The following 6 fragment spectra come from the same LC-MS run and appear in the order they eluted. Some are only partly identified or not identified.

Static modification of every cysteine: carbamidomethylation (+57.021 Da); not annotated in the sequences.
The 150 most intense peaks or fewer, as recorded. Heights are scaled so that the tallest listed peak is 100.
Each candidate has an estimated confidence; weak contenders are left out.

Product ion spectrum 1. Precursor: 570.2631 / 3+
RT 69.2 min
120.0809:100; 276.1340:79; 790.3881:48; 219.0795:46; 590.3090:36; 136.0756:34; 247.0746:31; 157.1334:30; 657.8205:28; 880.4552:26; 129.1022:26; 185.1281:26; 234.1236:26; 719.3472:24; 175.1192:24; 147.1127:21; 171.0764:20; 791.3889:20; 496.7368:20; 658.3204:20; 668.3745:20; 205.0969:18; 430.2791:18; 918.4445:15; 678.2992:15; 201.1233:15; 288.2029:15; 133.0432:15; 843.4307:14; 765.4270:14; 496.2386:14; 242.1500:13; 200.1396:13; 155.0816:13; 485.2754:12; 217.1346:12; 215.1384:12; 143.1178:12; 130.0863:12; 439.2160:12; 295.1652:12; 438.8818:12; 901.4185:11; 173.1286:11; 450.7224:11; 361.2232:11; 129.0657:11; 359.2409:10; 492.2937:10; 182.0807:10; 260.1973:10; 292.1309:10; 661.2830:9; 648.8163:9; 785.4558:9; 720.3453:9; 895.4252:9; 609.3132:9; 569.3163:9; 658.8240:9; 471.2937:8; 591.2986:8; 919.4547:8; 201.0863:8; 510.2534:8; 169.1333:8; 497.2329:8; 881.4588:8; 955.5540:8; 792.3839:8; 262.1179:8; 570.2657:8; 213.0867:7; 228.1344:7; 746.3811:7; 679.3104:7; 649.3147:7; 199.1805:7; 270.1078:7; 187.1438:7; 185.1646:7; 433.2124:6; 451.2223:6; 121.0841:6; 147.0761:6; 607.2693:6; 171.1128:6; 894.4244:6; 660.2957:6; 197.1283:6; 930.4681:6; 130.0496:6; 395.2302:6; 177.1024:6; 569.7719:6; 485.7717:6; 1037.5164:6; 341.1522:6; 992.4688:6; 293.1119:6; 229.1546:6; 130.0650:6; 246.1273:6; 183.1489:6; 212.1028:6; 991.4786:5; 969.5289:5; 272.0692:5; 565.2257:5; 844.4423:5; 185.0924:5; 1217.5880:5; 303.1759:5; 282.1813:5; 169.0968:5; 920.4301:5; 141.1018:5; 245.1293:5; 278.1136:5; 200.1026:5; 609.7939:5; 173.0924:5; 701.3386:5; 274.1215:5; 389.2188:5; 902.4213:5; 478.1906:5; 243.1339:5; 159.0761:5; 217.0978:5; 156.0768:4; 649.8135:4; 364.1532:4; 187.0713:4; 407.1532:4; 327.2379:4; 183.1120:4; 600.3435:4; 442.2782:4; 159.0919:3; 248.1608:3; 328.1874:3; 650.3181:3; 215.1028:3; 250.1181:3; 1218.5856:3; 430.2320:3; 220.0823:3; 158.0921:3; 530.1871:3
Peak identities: [(147.1127, "y1"), (248.1608, "y2"), (395.2302, "y3"), (510.2534, "y4"), (609.3132, "y5"), (746.3811, "y6"), (843.4307, "y7"), (930.4681, "y8"), (1217.5880, "y11"), (657.8205, "y12(2+)"), (438.8818, "y12(3+)"), (247.0746, "b2"), (129.1022, "y1-H2O"), (130.0863, "y1-NH3"), (648.8163, "y12-H2O(2+)"), (219.0795, "a2"), (364.1532, "int DFT"), (120.0809, "immonium F"), (121.0841, "immonium F isotope"), (220.0823, "a2 isotope"), (439.2160, "y12(3+) isotope"), (649.3147, "y12-H2O(2+) isotope"), (649.8135, "y12-H2O(2+) 2nd isotope"), (650.3181, "y12-H2O(2+) 3rd isotope"), (658.3204, "y12(2+) isotope"), (658.8240, "y12(2+) 2nd isotope"), (1218.5856, "y11 isotope")]
Peptide: DMFPGTESPHVDFTK picked at isotope +1 - near certain

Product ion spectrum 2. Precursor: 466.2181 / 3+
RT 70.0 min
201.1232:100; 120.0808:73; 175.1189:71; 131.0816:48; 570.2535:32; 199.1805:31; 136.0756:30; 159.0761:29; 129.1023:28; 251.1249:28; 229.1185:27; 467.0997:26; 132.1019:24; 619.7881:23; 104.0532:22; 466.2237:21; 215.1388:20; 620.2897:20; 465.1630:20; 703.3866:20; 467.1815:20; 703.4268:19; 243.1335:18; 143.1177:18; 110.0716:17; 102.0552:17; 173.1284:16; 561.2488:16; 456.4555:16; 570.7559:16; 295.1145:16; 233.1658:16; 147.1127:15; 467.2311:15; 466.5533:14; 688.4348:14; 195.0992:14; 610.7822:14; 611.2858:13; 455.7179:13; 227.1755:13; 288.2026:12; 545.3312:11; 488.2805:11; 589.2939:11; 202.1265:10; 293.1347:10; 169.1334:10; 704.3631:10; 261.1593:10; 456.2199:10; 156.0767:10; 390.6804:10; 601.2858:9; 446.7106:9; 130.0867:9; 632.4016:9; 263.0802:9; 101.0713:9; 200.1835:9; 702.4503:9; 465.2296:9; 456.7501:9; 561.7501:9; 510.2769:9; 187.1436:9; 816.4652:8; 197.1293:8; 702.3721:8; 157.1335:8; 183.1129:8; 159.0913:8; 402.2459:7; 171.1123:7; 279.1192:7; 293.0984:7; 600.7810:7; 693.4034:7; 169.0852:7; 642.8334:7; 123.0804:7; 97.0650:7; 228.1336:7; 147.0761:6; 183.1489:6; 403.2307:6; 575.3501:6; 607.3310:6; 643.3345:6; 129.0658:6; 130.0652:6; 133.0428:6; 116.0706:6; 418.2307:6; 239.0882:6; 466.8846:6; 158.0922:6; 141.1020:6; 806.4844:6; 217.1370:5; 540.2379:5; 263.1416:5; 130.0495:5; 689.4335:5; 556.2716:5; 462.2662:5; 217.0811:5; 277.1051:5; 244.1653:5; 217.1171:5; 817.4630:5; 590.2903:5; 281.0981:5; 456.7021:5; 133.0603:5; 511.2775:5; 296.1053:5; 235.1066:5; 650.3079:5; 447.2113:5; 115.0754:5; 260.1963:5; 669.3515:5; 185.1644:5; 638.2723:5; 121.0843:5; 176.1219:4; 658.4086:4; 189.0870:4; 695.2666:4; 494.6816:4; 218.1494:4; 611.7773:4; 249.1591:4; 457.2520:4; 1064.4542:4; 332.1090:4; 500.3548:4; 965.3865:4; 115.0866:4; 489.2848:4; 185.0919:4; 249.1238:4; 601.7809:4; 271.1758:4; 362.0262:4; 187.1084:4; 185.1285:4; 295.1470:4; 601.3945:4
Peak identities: [(175.1189, "y1"), (403.2307, "y3"), (589.2939, "y5"), (295.1470, "y5(2+)"), (702.3721, "y6"), (570.2535, "y11(2+)"), (619.7881, "y12(2+)"), (159.0761, "b2"), (695.2666, "b8"), (158.0922, "y1-NH3"), (561.2488, "y11-H2O(2+)"), (610.7822, "y12-H2O(2+)"), (131.0816, "a2"), (102.0552, "immonium E"), (176.1219, "y1 isotope"), (561.7501, "y11-H2O(2+) isotope"), (570.7559, "y11(2+) isotope"), (611.2858, "y12-H2O(2+) isotope"), (620.2897, "y12(2+) isotope")]
Peptide: SAVGGDLGLGELDR with a calcium ion in place of two protons (+37.947 Da) (unlocalised) - toss-up

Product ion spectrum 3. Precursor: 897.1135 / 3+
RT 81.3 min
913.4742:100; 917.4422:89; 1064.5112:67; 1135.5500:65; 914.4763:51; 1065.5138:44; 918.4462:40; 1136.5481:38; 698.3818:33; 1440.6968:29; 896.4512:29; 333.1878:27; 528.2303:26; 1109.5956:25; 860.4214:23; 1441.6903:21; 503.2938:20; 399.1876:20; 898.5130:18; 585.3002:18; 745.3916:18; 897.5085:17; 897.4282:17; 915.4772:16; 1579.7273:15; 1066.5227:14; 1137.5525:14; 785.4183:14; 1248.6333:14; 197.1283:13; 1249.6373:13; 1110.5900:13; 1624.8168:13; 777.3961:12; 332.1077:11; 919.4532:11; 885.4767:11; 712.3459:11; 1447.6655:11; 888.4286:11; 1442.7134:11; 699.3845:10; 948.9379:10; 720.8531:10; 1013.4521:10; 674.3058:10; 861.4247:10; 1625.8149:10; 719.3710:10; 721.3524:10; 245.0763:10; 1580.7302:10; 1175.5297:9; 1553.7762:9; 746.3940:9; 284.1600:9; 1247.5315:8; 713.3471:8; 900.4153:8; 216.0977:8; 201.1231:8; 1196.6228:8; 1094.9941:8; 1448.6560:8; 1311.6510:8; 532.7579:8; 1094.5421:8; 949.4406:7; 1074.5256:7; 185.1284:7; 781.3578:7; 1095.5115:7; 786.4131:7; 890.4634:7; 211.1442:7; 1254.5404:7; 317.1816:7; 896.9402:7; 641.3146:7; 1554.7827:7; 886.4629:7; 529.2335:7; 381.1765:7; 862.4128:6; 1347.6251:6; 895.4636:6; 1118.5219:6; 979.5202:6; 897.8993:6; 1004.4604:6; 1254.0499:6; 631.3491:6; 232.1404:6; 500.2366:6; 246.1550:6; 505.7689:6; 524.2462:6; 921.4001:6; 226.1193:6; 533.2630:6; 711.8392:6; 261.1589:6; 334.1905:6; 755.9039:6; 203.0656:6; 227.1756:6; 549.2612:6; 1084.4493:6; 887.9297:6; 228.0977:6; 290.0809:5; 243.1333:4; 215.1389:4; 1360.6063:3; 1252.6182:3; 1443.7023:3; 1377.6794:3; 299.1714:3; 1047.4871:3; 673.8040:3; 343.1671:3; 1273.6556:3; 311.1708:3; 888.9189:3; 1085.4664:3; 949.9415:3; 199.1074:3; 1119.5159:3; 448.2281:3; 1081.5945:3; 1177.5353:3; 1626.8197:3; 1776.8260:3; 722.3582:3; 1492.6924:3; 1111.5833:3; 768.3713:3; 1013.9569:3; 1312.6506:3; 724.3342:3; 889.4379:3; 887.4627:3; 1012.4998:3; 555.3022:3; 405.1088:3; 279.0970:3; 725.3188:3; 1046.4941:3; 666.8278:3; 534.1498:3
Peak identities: [(246.1550, "y2"), (333.1878, "y3"), (503.2938, "y5"), (631.3491, "y6"), (745.3916, "y7"), (860.4214, "y8"), (917.4422, "y9"), (1064.5112, "y10"), (532.7579, "y10(2+)"), (1135.5500, "y11"), (1248.6333, "y12"), (1377.6794, "y13"), (1492.6924, "y14"), (1579.7273, "y15"), (888.4286, "y17(2+)"), (343.1671, "b3"), (585.3002, "b5"), (698.3818, "b6"), (785.4183, "b7"), (913.4742, "b8"), (505.7689, "b9(2+)"), (1109.5956, "b10"), (555.3022, "b10(2+)"), (1196.6228, "b11"), (1311.6510, "b12"), (1440.6968, "b13"), (720.8531, "b13(2+)"), (1553.7762, "b14"), (777.3961, "b14(2+)"), (1624.8168, "b15"), (900.4153, "y9-NH3"), (1046.4941, "y10-H2O"), (1047.4871, "y10-NH3"), (524.2462, "y10-NH3(2+)"), (1118.5219, "y11-NH3"), (781.3578, "y15-H2O(2+)"), (228.0977, "b4-NH3(2+)"), (895.4636, "b8-H2O"), (448.2281, "b8-H2O(2+)"), (711.8392, "b13-H2O(2+)"), (712.3459, "b13-NH3(2+)"), (885.4767, "a8"), (1081.5945, "a10"), (185.1284, "int IA"), (197.1283, "int PV"), (201.1231, "int LS"), (203.0656, "int SD"), (215.1389, "int EL-CO"), (216.0977, "int SQ"), (226.1193, "int QP"), (227.1756, "int LL"), (243.1333, "int EL"), (245.0763, "int DE"), (284.1600, "int PVS"), (299.1714, "int QGL"), (332.1077, "int SDE"), (399.1876, "int PVSD"), (528.2303, "int PVSDE"), (641.3146, "int PVSDEI"), (334.1905, "y3 isotope"), (529.2335, "int PVSDE isotope"), (533.2630, "y10(2+) isotope"), (699.3845, "b6 isotope"), (721.3524, "b13(2+) isotope"), (746.3940, "y7 isotope"), (861.4247, "y8 isotope"), (914.4763, "b8 isotope"), (915.4772, "b8 2nd isotope"), (918.4462, "y9 isotope"), (919.4532, "y9 2nd isotope"), (1065.5138, "y10 isotope"), (1066.5227, "y10 2nd isotope"), (1110.5900, "b10 isotope"), (1119.5159, "y11-NH3 isotope"), (1136.5481, "y11 isotope"), (1137.5525, "y11 2nd isotope"), (1249.6373, "y12 isotope"), (1312.6506, "b12 isotope"), (1441.6903, "b13 isotope"), (1554.7827, "b14 isotope"), (1580.7302, "y15 isotope"), (1625.8149, "b15 isotope"), (1626.8197, "b15 2nd isotope")]
Peptide: RADELLSQPVSDEIAFGDNQGLSAR picked at isotope +1 - near certain

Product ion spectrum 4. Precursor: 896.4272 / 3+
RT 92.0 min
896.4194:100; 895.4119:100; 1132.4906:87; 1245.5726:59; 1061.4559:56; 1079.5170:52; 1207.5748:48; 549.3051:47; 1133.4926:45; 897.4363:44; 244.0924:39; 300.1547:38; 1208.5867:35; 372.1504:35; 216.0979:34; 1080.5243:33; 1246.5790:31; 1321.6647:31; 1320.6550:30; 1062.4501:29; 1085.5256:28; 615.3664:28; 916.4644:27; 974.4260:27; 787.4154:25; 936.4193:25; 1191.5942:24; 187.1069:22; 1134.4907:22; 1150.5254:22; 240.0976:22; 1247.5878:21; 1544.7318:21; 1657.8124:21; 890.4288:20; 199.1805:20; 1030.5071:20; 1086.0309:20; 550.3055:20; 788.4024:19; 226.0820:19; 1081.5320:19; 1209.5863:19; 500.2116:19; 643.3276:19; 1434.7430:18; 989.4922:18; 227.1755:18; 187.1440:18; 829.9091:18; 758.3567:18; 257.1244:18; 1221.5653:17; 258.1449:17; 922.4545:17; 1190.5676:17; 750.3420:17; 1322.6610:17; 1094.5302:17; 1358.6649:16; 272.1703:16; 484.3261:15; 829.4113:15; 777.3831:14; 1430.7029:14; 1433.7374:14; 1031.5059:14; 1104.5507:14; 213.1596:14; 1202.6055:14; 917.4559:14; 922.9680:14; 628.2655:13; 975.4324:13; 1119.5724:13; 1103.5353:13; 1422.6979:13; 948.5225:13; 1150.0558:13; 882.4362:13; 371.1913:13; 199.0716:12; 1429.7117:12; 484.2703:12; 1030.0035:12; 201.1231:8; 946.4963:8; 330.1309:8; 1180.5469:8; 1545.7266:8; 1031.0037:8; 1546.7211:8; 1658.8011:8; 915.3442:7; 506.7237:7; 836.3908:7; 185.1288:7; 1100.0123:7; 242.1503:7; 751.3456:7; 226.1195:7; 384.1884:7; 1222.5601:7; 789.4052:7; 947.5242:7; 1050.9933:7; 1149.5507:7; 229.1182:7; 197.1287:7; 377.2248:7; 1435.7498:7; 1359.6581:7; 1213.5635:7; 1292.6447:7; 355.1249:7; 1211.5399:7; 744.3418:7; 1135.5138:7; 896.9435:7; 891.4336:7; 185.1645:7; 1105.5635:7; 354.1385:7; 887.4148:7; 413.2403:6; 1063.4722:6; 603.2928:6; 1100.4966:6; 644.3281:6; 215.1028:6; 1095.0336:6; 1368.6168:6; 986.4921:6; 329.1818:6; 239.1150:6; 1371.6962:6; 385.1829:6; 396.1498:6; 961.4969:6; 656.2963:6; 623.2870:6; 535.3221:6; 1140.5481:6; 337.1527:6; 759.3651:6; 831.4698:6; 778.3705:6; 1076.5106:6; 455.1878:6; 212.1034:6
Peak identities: [(377.2248, "y3"), (643.3276, "y5"), (758.3567, "y6"), (974.4260, "y8"), (1061.4559, "y9"), (1132.4906, "y10"), (1245.5726, "y11"), (623.2870, "y11(2+)"), (1358.6649, "y12"), (1429.7117, "y13"), (1544.7318, "y14"), (1657.8124, "y15"), (829.4113, "y15(2+)"), (922.4545, "y17(2+)"), (986.4921, "y18(2+)"), (1030.0035, "y19(2+)"), (244.0924, "b2"), (372.1504, "b3"), (500.2116, "b4"), (628.2655, "b5"), (1085.5256, "y20-NH3(2+)"), (1149.5507, "y21-NH3(2+)"), (1213.5635, "y22-NH3(2+)"), (226.0820, "b2-H2O"), (354.1385, "b3-H2O"), (355.1249, "b3-NH3"), (216.0979, "a2"), (890.4288, "p-NH3(3+)"), (300.1547, "int LDA"), (385.1829, "int QQQ"), (413.2403, "int LDAL"), (644.3281, "y5 isotope"), (759.3651, "y6 isotope"), (829.9091, "y15(2+) isotope"), (975.4324, "y8 isotope"), (1030.5071, "y19(2+) isotope"), (1031.0037, "y19(2+) 2nd isotope"), (1031.5059, "y19(2+) 3rd isotope"), (1062.4501, "y9 isotope"), (1086.0309, "y20-NH3(2+) isotope"), (1133.4926, "y10 isotope"), (1134.4907, "y10 2nd isotope"), (1150.0558, "y21-NH3(2+) isotope"), (1246.5790, "y11 isotope"), (1247.5878, "y11 2nd isotope"), (1359.6581, "y12 isotope"), (1430.7029, "y13 isotope"), (1545.7266, "y14 isotope"), (1546.7211, "y14 2nd isotope")]
Peptide: NEQQQSQSVLDALLASSEDHEMVK picked at isotope +1 - near certain

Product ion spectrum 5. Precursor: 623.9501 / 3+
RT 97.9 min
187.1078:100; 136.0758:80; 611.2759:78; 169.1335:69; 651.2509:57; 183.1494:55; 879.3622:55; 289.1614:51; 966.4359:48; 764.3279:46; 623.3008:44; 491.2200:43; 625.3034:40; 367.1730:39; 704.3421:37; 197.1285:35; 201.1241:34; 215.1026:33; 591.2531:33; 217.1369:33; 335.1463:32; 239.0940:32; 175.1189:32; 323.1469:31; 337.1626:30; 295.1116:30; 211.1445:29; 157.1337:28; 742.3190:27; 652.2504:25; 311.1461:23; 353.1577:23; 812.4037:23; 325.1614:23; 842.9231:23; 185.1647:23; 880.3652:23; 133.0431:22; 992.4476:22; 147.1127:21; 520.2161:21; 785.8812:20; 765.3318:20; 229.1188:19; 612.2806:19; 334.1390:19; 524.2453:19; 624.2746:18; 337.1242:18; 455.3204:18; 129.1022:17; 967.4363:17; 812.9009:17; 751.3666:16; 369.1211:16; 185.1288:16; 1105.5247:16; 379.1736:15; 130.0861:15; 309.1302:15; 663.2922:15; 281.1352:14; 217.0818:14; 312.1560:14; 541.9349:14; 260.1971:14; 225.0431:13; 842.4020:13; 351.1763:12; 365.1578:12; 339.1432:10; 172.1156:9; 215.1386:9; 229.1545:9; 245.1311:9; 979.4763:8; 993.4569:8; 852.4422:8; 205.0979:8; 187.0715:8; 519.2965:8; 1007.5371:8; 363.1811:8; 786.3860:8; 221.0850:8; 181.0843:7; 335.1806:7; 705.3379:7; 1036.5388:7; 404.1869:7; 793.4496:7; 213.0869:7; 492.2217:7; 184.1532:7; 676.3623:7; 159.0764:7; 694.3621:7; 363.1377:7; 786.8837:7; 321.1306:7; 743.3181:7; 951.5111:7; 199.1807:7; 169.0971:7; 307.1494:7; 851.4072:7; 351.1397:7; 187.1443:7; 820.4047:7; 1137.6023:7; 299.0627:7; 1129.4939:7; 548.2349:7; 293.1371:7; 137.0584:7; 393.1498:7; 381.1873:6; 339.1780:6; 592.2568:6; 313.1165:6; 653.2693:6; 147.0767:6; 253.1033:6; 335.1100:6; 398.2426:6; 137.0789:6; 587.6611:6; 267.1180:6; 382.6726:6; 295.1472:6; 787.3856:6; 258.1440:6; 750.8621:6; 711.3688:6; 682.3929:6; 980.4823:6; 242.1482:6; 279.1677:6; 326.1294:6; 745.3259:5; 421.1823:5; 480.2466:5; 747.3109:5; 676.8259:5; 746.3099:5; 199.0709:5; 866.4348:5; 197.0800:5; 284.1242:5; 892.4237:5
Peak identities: [(175.1189, "y1"), (289.1614, "y2"), (404.1869, "y3"), (491.2200, "y4"), (651.2509, "y5"), (326.1294, "y5(2+)"), (764.3279, "y6"), (382.6726, "y6(2+)"), (879.3622, "y7"), (992.4476, "y8"), (215.1026, "b2"), (548.2349, "b5"), (747.3109, "y6-NH3"), (745.3259, "y13-H2O(2+)"), (187.1078, "a2"), (334.1390, "int FGE"), (133.0431, "immonium C(cam)"), (492.2217, "y4 isotope"), (652.2504, "y5 isotope"), (765.3318, "y6 isotope"), (880.3652, "y7 isotope"), (993.4569, "y8 isotope")]
Peptide: DVFGESELLDLCSDNR picked at isotope +1 - near certain

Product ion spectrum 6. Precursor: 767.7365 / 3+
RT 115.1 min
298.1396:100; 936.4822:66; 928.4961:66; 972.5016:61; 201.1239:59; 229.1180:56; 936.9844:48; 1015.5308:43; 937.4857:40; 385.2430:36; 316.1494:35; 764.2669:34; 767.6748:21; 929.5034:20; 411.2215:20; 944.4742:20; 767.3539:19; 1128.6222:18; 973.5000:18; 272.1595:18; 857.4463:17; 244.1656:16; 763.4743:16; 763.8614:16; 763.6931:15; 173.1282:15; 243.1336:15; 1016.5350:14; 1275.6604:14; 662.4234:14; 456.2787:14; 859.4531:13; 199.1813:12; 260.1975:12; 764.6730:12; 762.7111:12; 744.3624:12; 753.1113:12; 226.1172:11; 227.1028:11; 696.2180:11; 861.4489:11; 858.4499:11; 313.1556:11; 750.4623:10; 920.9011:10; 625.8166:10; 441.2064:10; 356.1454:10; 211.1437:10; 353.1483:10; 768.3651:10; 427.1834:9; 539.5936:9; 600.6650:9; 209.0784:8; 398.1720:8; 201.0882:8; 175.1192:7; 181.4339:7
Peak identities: [(260.1975, "y2"), (928.4961, "y8"), (1015.5308, "y9"), (1128.6222, "y10"), (936.4822, "y17(2+)"), (229.1180, "b2"), (316.1494, "b3"), (298.1396, "b3-H2O"), (411.2215, "b4-H2O"), (201.1239, "a2"), (201.0882, "int EA"), (211.1437, "int LP"), (227.1028, "int PE"), (243.1336, "int IE"), (356.1454, "int PEE"), (427.1834, "int PEEA"), (929.5034, "y8 isotope"), (936.9844, "y17(2+) isotope"), (937.4857, "y17(2+) 2nd isotope"), (1016.5350, "y9 isotope")]
Peptide: DLSLPPDSSIFLSPEEAIELK picked at isotope +1 - very likely

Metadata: Origin (species): Giardia lamblia ATCC 50803. Recorded for this sample: material: trophozoite cells; medium: TYI-S-33; strain: WB-C6; genotype: parental, metronidazole sensitive. enzyme=trypsin. Precursors were fragmented using HCD; instrument: Q Exactive Plus.